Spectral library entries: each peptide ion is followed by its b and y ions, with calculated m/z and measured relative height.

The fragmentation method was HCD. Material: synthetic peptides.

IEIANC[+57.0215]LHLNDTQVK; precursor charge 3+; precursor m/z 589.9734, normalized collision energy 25
* 243.134 / 28 (b(2))
* 356.218 / 3 (b(3))
* 475.287 / 3 (y(4))
* 589.803 / 4 (b(10)++)
* 590.314 / 8 (y(5))
* 614.311 / 3 (y(10)++)
* 671.333 / 13 (y(11)++)
* 704.357 / 2 (y(6))
* 706.851 / 38 (y(12)++)
* 763.393 / 100 (y(13)++)
* 817.441 / 2 (y(7))
* 827.914 / 29 (y(14)++)
* 954.500 / 3 (y(8))

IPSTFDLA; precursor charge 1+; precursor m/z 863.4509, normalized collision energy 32
* 203.139 / 7 (y(2))
* 211.144 / 30 (b(2))
* 298.176 / 17 (b(3))
* 399.224 / 21 (b(4))
* 465.234 / 4 (y(4))
* 546.292 / 9 (b(5))
* 566.282 / 3 (y(5))
* 661.319 / 100 (b(6))
* 750.367 / 46 (y(7))
* 774.403 / 15 (b(7))

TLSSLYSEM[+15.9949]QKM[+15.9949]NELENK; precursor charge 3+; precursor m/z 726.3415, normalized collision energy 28
* 147.113 / 2 (y(1))
* 215.139 / 26 (b(2))
* 261.156 / 11 (y(2))
* 302.171 / 6 (b(3))
* 390.198 / 4 (y(3))
* 503.282 / 6 (y(4))
* 632.325 / 1 (y(5))
* 648.800 / 2 (y(10)++)
* 713.321 / 3 (y(11)++)
* 746.368 / 3 (y(6))
* 756.837 / 15 (y(12)++)
* 838.369 / 35 (y(13)++)
* 893.403 / 4 (y(7))
* 894.911 / 13 (y(14)++)
* 938.427 / 17 (y(15)++)
* 981.943 / 100 (y(16)++)
* 1021.498 / 2 (y(8))
* 1038.485 / 3 (y(17)++)
* 1149.557 / 1 (y(9))
* 1512.667 / 2 (y(12))

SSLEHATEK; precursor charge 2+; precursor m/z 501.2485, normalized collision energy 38
* 147.113 / 100 (y(1))
* 175.071 / 42 (b(2))
* 276.155 / 22 (y(2))
* 288.155 / 7 (b(3))
* 293.153 / 22 (y(5)++)
* 357.674 / 8 (y(6)++)
* 377.203 / 59 (y(3))
* 414.217 / 17 (y(7)++)
* 417.198 / 3 (b(4))
* 448.240 / 71 (y(4))
* 457.733 / 17 (y(8)++)
* 554.257 / 20 (b(5))
* 585.299 / 84 (y(5))
* 625.294 / 18 (b(6))
* 714.342 / 70 (y(6))
* 726.342 / 7 (b(7))
* 827.426 / 32 (y(7))
* 914.458 / 9 (y(8))